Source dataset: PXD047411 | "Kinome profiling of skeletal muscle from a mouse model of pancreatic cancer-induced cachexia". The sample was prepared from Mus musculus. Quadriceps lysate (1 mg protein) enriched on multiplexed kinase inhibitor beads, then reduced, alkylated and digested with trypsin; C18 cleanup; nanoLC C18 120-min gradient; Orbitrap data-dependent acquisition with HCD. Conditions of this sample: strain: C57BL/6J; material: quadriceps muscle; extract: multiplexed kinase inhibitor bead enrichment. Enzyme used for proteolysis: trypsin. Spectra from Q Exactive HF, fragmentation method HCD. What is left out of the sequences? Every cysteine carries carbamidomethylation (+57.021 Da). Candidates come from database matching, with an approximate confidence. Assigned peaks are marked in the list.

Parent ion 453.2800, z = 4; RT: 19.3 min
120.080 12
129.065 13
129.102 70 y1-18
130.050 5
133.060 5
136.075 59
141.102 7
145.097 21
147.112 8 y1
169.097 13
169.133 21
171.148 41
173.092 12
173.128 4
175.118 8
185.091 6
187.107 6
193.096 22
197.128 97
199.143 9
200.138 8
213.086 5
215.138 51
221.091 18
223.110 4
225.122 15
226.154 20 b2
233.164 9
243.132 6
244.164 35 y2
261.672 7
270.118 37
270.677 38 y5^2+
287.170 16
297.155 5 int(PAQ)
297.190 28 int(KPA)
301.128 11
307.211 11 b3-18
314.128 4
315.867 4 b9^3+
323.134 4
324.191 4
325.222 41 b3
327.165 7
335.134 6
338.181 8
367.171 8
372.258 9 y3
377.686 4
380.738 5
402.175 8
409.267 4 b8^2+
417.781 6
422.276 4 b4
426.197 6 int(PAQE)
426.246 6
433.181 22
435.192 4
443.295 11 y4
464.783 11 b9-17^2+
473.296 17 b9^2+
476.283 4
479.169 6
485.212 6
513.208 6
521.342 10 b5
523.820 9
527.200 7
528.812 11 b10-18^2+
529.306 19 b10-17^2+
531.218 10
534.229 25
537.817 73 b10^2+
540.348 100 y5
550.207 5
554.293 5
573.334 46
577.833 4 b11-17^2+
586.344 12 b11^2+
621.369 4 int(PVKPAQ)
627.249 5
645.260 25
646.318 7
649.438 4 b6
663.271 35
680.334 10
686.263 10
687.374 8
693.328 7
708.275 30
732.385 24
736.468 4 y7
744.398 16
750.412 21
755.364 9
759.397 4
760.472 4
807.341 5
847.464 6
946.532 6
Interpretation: KPVPVKPAQEPVPAKPK
Confidence: 0.99
Molecular formula: C85H144N22O21 | Monoisotopic mass: 1809.0876 Da | Matched intensity: 36% | Cleavages seen: 14 of 16 | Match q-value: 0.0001 | Protein match: Titin (Ttn, A2ASS6) | Protein positions: 10665-10681